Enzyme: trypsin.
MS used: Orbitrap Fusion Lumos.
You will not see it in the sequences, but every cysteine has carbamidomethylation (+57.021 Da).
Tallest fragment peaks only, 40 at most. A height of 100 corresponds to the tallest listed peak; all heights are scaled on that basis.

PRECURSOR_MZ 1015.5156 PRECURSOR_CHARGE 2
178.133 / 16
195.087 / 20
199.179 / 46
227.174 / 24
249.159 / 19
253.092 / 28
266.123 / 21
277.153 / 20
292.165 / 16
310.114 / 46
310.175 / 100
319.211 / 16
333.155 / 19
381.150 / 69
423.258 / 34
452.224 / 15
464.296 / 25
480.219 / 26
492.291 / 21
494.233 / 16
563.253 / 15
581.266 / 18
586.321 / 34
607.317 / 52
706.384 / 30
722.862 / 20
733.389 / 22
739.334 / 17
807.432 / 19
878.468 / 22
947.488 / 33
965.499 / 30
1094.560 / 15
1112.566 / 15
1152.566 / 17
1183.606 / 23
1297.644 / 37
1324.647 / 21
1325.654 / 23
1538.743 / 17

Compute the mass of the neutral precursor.
A neutral mass of 2029.017 Da follows from (m/z − 1.00728) × 2.

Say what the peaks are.
internal GH = 195.087 | a2 = 199.179 | b2 = 227.174 | internal YL-CO = 249.159 | internal HD = 253.092 | internal AGH = 266.123 | internal YL = 277.153 | y2-H2O = 292.165 | internal GHD = 310.114 | y2 = 310.175 | internal FAN = 333.155 | internal AGHD = 381.150 | y3 = 423.258 | a5 = 464.296 | internal FANF = 480.219 | b5 = 492.291 | y4 = 586.321 | b6 = 607.317 | b7 = 706.384 | b14^2 = 722.862 | y5 = 733.389 | b8 = 807.432 | b9 = 878.468 | b10-H2O = 947.488 | b10 = 965.499 | b11-H2O = 1094.560 | b11 = 1112.566 | y9 = 1152.566 | b12 = 1183.606 | b13 = 1297.644 | y11 = 1324.647 | y11 isotope = 1325.654 | y13 = 1538.743

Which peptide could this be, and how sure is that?
IIAGHDVTASFANFYLYK
Reliability: secure

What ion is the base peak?
That peak, m/z 310.175, is y2: the last 2 residues (YK), charge 1+.

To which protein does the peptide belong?
Esterase (Fjoh_0827, A5FLR2), residues 142 to 159.

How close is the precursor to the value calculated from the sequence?
A theoretical m/z of 1015.5227 puts the error at -7.0 ppm.